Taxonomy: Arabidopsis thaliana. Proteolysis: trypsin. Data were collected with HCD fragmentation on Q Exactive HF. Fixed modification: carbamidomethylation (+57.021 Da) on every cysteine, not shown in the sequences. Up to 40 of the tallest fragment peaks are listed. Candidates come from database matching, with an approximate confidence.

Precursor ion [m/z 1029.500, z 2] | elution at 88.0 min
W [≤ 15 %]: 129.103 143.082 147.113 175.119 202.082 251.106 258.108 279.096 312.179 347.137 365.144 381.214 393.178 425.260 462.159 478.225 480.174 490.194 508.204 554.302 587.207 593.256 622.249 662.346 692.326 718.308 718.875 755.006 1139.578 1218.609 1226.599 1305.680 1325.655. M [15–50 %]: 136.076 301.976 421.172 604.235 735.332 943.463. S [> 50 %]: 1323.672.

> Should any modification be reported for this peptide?
Yes. Mods: carbamylation on the N-terminus.

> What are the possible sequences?
[+43.0058]-VDYSNLPSPVPYEELHR [strong]

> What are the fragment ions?
136.076 imm(Y), 143.082 b1+, 175.119 y1+, 202.082 int SN, 258.108 b2+, 279.096 int DY, 312.179 y2+, 347.137 int YSN-H2O, 365.144 int YSN, 381.214 int PSPV, 393.178 a3+, 421.172 b3+, 425.260 y3+, 480.174 int DYSN, 490.194 b4-H2O+, 508.204 b4+, 554.302 y4+, 604.235 b5-H2O+, 622.249 b5+, 662.346 y11++, 718.308 b6-NH3+, 718.875 y12++, 735.332 b6+, 943.463 y7+, 1139.578 y9+, 1323.672 y11+

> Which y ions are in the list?
y1, y2, y3, y4, y7, y9, y11 and y12.

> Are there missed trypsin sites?
Zero.